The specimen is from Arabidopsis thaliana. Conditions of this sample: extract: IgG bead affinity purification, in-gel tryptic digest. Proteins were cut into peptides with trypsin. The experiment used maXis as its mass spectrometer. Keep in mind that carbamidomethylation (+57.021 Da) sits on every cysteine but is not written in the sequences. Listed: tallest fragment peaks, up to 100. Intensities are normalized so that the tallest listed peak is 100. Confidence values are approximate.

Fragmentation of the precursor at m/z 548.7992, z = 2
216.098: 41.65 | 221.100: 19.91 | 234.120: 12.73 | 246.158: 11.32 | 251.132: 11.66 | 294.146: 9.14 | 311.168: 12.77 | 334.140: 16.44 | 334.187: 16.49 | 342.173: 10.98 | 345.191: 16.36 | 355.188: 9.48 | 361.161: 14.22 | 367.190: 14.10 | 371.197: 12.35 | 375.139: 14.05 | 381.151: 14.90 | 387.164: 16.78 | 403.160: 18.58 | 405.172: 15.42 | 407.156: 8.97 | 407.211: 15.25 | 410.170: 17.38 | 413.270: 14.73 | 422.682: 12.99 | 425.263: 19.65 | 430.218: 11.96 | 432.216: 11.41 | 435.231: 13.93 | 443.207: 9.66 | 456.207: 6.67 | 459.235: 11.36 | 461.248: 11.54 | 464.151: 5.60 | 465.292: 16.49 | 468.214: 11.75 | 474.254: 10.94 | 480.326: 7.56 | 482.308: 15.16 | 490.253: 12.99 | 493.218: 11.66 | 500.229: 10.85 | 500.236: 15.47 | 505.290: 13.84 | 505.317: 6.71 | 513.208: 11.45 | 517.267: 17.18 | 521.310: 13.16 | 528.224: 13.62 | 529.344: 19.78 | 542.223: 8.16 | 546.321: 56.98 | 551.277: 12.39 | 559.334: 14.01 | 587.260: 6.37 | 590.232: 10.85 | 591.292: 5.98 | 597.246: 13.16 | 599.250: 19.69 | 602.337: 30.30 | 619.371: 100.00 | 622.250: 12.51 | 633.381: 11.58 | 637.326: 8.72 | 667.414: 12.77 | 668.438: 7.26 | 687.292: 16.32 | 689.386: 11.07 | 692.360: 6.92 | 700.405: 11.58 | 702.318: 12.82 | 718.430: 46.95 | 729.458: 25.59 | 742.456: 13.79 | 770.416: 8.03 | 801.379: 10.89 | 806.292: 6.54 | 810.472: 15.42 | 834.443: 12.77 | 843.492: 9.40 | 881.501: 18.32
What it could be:
1. TNYVPPHLR (confidence 95%)
Calculated mass: 1095.5825 Da; Mass error: +1.2 ppm; Bond coverage: 4 of 8; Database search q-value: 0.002; Protein match: DEAD-box ATP-dependent RNA helicase 52 (RH52, Q9M2F9); Position in protein: 29-37; Organism: Arabidopsis thaliana; Stretches of unproven order: T1-N2, H7-R9
Interpreted peaks: 425.26 -> y3, 619.37 -> y5, 718.43 -> y6, 881.50 -> y7, 216.10 -> b2, 505.29 -> y4-17, 602.34 -> y5-17